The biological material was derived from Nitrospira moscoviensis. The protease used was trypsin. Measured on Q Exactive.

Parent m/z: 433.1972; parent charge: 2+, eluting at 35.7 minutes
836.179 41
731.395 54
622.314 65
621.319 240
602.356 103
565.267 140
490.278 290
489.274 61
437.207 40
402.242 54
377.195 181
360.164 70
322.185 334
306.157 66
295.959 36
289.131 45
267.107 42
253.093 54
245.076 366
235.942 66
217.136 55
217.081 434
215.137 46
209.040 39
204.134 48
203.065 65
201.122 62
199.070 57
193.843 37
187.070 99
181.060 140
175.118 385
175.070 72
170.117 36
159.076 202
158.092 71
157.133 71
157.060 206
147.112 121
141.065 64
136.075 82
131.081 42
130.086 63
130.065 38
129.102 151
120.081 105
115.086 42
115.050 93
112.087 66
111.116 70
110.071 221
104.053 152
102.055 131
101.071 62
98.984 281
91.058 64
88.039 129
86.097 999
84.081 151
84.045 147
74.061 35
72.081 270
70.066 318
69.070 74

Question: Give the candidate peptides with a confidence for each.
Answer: DEMLAMR
Confidence: almost certain

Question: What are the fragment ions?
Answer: y1 = 175.12; y2 = 306.16; y3 = 377.20; y4 = 490.28; y5 = 621.32; b2 = 245.08; y1-NH3 = 158.09; y2-NH3 = 289.13; y3-NH3 = 360.16; a1 = 88.04; a2 = 217.08; immonium E-H2O = 84.05; immonium L/I = 86.10; immonium E = 102.06; immonium M = 104.05; immonium R-NH3 = 112.09